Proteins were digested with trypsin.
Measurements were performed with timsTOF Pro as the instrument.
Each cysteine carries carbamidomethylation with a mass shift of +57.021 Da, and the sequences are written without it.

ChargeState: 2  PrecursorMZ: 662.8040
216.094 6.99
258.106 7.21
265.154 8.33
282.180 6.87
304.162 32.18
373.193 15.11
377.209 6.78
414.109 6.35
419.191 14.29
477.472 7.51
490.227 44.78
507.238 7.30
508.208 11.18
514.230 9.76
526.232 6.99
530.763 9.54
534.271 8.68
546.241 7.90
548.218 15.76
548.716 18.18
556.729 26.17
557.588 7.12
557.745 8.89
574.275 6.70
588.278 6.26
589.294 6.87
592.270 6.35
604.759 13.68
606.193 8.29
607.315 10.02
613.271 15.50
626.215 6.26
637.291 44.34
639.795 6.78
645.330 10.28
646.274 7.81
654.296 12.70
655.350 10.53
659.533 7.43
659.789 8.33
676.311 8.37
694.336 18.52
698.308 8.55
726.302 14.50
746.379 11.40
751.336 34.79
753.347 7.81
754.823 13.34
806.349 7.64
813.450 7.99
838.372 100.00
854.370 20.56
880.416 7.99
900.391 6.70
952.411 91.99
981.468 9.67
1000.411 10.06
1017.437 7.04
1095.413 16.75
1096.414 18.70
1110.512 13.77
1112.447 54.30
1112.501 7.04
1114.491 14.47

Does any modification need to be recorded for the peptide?
No, none.

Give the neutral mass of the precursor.
Using (m/z − 1.00728) × 2, the mass is 1323.593 Da.

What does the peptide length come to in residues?
Its length is 11 residues.

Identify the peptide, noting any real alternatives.
VLCNSNFADER, probability 99%

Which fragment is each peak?
304.162 = y2, 373.193 = b3, 419.191 = y3, 490.227 = y4, 548.218 = y9-NH3 2+, 548.716 = y9-NH3 2+ isotope, 556.729 = y9 2+, 574.275 = b5, 604.759 = y10-NH3 2+, 613.271 = y10 2+, 637.291 = y5, 654.296 = p-NH3 2+, 751.336 = y6, 838.372 = y7, 952.411 = y8, 1095.413 = y9-NH3, 1096.414 = y9-NH3 isotope, 1112.447 = y9

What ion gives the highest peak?
At m/z 838.372 the ion is y7, which denotes the last 7 residues (SNFADER), charge 1+.

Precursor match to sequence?
We calculate m/z 662.8012, so the error is +4.3 ppm.